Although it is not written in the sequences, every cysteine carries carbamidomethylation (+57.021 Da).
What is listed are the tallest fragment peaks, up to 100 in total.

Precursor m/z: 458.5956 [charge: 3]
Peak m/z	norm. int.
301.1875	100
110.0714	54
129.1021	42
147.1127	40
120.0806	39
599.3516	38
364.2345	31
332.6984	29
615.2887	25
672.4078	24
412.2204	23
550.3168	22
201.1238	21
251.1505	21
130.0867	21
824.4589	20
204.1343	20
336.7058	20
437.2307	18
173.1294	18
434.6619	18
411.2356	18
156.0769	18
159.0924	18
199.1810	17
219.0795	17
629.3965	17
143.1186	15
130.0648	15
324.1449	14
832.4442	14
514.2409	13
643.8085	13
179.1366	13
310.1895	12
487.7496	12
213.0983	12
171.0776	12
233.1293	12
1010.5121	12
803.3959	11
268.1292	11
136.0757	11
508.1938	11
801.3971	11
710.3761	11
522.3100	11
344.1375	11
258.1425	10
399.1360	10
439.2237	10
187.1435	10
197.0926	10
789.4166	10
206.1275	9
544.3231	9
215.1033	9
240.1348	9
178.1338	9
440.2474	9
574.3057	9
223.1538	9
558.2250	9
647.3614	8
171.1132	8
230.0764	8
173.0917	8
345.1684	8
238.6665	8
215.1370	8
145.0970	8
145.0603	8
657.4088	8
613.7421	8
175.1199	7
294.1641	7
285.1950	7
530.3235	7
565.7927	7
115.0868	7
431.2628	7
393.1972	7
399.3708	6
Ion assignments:
110.0714 imm(H)
129.1021 y1-18
130.0867 y1-17
147.1127 y1
159.0924 imm(W)
199.1810 a2
204.1343 y2
301.1875 y3
364.2345 b3
411.2356 y4-18
412.2204 y4-17
437.2307 internal IHW
550.3168 b4
565.7927 y10-17^2
574.3057 y10^2
599.3516 y6
647.3614 b5
710.3761 y7-17
824.4589 y8
832.4442 b7
Call: LIHWPQGLQPGK (very strong)
Mods: none
Calculated monoisotopic mass: 1372.7616 Da
Intensity explained: 41%
Backbone bonds with an ion: 9 of 11
Measured neutral mass: 1372.765 Da
Peptide ends: one end was not made by the enzyme

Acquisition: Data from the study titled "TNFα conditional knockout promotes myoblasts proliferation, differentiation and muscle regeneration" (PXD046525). This one is from Mus musculus. Sample conditions: material: primary myoblasts; genotype: floxed control (Tnf flox); time: 2 days differentiation; extract: cytoplasmic protein fraction. Protease used: trypsin. Mass spectrometer: Orbitrap Exploris 480. Fragmentation method: HCD.